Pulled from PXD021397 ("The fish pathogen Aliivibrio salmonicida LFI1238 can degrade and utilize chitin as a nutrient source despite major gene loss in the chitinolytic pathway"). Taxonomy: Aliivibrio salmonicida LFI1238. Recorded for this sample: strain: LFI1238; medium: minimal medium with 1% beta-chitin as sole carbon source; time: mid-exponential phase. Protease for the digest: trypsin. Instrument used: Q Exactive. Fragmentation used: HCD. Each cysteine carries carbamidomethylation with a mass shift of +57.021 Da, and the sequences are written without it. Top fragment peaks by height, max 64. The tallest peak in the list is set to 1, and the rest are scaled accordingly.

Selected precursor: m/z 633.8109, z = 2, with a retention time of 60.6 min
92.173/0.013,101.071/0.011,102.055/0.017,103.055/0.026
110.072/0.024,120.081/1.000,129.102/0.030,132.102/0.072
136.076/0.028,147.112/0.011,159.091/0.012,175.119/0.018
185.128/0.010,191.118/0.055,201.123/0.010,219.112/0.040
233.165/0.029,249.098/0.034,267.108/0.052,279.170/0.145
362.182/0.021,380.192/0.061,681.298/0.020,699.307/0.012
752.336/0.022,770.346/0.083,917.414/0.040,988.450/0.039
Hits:
1. EHLFGDAFAFI, confident, 99%
Precursor mass error: -0.7 ppm; Explained intensity: 90%; Precursor neutral mass: 1265.607 Da
Peak assignments:
132.102  y1
279.170  y2
267.108  b2
380.192  b3
699.307  b6
770.346  b7
917.414  b8
988.450  b9
249.098  b2-H2O
362.182  b3-H2O
681.298  b6-H2O
752.336  b7-H2O
102.055  a1
191.118  internal AF-CO
219.112  internal AF
110.072  immonium H
120.081  immonium F